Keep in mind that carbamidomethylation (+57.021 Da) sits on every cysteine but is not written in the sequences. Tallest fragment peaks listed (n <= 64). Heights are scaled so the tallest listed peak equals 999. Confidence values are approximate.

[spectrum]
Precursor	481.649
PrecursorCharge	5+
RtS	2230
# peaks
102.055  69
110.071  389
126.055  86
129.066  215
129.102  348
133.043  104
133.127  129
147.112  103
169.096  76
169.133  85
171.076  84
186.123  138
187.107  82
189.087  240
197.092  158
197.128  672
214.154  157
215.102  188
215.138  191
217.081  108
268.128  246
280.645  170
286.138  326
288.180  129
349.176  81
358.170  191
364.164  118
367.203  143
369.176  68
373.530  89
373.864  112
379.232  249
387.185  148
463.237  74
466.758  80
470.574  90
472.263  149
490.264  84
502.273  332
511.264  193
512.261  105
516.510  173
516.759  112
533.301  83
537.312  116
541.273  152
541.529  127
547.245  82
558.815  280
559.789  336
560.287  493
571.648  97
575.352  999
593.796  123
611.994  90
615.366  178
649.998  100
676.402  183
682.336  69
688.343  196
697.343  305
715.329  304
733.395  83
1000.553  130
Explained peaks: 147.112 -> y1 +K, 364.164 -> y3 +GC, 463.237 -> y4 +V, 560.287 -> y5 +P, 280.645 -> y5^2+, 697.343 -> y6 +H, 349.176 -> y6^2+, 511.264 -> y9^2+ +PIN, 559.789 -> y10^2+ +P, 373.530 -> y10^3+, 649.998 -> y17^3+, 688.343 -> y18^3+ +D, 129.102 -> y1-18, 102.055 -> a1, 215.138 -> a2, 369.176 -> internal KEE-18, 387.185 -> internal KEE, 110.071 -> H immonium, 133.043 -> C(cam) immonium, 373.864 -> y10^3+ isotope
Proposed sequence: EIVDDTKVKEEPPINHPVGCK, probability 90%
Mods: only the fixed ones
Molecular formula: C104H170N28O35S
Theoretical neutral mass: 2403.2104 Da
Matched intensity: 32%
Backbone bonds with an ion: 9 of 20
Protein: Box C/D snoRNA protein 1 (ZNHIT6, Q9NWK9)
Residues the ladder does not order: E1-V3, D5-E11, P13-N15, G19-C20

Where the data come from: Sample origin: Homo sapiens. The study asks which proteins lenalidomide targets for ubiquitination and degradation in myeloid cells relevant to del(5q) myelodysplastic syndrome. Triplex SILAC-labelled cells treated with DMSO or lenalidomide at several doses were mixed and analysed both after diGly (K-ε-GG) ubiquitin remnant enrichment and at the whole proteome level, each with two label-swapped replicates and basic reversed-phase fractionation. Sample conditions: extract: whole proteome; method: triplex SILAC (light/medium/heavy), basic reversed-phase fractionation, Q Exactive; silac mix: light lenalidomide 1 uM, medium lenalidomide 10 uM, heavy DMSO; fraction: 14. Digestion was done with trypsin. Ions fragmented via HCD.